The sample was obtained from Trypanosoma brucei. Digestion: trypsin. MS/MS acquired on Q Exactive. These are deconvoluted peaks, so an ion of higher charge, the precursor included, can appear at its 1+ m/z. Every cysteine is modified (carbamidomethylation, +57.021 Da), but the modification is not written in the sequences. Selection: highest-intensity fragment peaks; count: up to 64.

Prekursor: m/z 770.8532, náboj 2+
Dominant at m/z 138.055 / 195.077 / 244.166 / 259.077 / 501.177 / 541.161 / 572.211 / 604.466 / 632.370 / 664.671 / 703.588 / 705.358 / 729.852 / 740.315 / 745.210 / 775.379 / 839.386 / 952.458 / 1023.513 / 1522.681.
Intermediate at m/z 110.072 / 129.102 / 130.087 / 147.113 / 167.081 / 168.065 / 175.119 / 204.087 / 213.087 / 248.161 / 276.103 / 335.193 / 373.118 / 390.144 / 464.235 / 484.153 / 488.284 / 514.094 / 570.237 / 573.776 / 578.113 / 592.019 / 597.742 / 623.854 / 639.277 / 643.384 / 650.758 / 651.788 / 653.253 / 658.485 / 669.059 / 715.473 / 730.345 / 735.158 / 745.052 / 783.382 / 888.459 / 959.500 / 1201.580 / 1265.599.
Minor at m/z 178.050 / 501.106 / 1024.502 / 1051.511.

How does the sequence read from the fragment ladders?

Precursor (2+) at m/z 770.8532: neutral mass 1539.692 Da.

We read the y series from the C-terminus, starting from water plus a proton (19.018):
y1 147.113: +128.095 = K
y2 248.161: +101.048 = T
y3 335.193: +87.032 = S
y4 464.235: +129.042 = E
y6 740.315: +276.080 = a mass that would fit E + M(+15.99)
y7 839.386: +99.071 = V
y8 952.458: +113.072 = L/I
y9 1023.513: +71.055 = A
y11 1265.599: +242.086 = a mass that would fit N + Q
Intact peptide (MH+) less the final y ion: 275.10 = a mass that would fit M(+15.99) + Q

For the b series, read from the N-terminus and start from a proton (1.007):
b2 276.103: +275.096 = a mass that would fit M(+15.99) + Q
b3 390.144: +114.041 = N

The complement of y 1023.513 lies 128.05 from b 390.144: Q

Sequence with mass gaps: <gap 275.096>NQALV<gap 276.080>ESTK. L stands for leucine or isoleucine, which have the same mass.

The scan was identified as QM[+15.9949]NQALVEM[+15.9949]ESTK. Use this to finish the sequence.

Gap 275.096 -> QM[+15.9949] (275.094)
Gap 276.080 -> EM[+15.9949] (276.078)
The peptide's calculated mass is 1539.691 Da.

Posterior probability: 99%
Peak labels: 129.10 y1-18 | 130.09 y1-17 | 147.11 y1 | 248.16 y2 | 259.08 b2-17 | 276.10 b2 | 335.19 y3 | 373.12 b3-17 | 390.14 b3 | 464.24 y4 | 501.18 b4-17 | 572.21 b5-17 | 740.32 y6 | 775.38 y7-64 | 783.38 b7-18 | 839.39 y7 | 952.46 y8 | 959.50 y9-64 | 1023.51 y9 | 1265.60 y11